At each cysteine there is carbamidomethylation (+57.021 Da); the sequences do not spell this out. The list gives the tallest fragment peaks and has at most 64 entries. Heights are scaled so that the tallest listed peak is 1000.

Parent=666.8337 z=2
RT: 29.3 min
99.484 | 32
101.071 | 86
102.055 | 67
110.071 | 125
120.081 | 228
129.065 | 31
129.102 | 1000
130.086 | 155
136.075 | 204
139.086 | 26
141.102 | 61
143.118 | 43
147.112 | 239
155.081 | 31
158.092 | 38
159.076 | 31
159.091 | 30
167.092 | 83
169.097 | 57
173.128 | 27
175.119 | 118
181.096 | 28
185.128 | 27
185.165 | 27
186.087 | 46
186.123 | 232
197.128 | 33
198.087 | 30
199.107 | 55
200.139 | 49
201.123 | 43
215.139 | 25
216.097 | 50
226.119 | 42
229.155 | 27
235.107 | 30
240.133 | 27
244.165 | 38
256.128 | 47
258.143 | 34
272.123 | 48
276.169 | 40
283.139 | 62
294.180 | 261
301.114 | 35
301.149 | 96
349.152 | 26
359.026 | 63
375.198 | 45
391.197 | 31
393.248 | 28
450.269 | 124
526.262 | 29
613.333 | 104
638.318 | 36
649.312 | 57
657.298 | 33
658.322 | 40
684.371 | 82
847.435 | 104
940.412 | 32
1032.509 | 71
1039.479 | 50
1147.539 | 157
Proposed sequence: GKDGQYAYGVFK
Confidence in the match: confident
Alternatives: nothing close
Theoretical neutral mass: 1331.6510 Da
Backbone bonds with an ion: 10 of 11
Protein match: Uncharacterized protein (PTTT1_LOCUS12891, A0A8J9S1Z5)
Protein's organism: Phaeodactylum tricornutum
Order not shown by the fragments: G4-Q5
Fragment annotation: y1 (147.112), y2 (294.180), y3 (393.248), y4 (450.269), y5 (613.333), y6 (684.371), y7 (847.435), y9 (1032.509), y10 (1147.539), y11 2+ (638.318), b2 (186.123), b3 (301.149), b9 (940.412), b10 (1039.479), y1-H2O (129.102), y1-NH3 (130.086), y2-H2O (276.169), b2-NH3 (169.097), b3-H2O (283.139), precursor-NH3 2+ (658.322), internal GQ-CO (158.092), internal GQ (186.087), internal YA (235.107), internal DGQ (301.114), internal GQY (349.152), internal AYGV (391.197), immonium Q (101.071), immonium F (120.081), immonium Y (136.075)

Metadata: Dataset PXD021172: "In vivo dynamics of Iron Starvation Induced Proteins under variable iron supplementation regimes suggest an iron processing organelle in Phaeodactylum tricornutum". The sample analysed here came from Phaeodactylum tricornutum. Experimental condition: material: cells. Digestion enzyme: trypsin. What were the spectra measured on? Q Exactive Plus.